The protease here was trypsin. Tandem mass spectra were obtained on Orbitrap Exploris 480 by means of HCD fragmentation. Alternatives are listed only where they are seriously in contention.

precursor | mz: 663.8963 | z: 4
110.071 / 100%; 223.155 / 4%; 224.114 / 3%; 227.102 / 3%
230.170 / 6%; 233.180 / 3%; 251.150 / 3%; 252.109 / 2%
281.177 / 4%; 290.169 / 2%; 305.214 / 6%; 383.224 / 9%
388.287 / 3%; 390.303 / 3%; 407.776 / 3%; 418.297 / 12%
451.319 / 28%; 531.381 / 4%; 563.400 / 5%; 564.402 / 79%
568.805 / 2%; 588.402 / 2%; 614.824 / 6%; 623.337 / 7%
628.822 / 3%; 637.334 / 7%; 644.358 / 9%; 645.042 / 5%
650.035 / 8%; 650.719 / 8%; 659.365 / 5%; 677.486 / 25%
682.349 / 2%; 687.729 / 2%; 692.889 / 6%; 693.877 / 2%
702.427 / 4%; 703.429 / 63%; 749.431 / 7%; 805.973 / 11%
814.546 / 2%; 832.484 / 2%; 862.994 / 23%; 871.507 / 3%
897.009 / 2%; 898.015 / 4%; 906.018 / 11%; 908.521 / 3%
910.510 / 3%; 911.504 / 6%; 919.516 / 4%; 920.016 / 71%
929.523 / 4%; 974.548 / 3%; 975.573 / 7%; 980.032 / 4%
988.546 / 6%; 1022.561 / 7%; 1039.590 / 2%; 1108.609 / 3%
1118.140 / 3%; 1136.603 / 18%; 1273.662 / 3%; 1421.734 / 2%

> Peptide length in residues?
The peptide has 18 residues.

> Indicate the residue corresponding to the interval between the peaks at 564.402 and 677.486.
With a residue mass of 113.084, leucine or isoleucine (L/I) matches the gap of 113.084.

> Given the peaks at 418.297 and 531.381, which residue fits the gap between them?
The gap amounts to 113.084; the matching residue is leucine or isoleucine (L/I) at residue mass 113.084.

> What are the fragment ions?
| m/z | ion |
|---|---|
| 110.071 | immonium H |
| 564.402 | y2 |
| 920.016 | b14^2 |
| 703.429 | b4 |
| 451.319 | y1 |
| 677.486 | y3 |
| 862.994 | b13^2 |
| 418.297 | b1 |
| 805.973 | b12^2 |
| 650.719 | y14^3 |
| 975.573 | y14^2 |
| 749.431 | b11^2 |
| 988.546 | b15^2 |
| 305.214 | intact tag |
| 692.889 | b10^2 |
| 659.365 | b15^3 |
| 980.032 | b15-NH3^2 |
| 531.381 | b2 |
| 929.523 | b6 |
| 223.155 | internal HI-CO |
| 390.303 | a1 |
| 407.776 | y4^2 |
| 224.114 | internal NH-CO |
| 1118.140 | y17^2 |
| 227.102 | internal PE |
| 251.150 | internal HI |
| 588.402 | b3 |
| 682.349 | internal PEALRD |
| 252.109 | internal NH |
| 814.546 | y4 |

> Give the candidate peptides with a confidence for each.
{"[TMTpro]-ILGDPEALRDLLNNHILK[TMTpro]": "99%"}

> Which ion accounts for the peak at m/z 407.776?
Assignment for m/z 407.776: y4^2, i.e. the last 4 residues (HILK), charge 2+.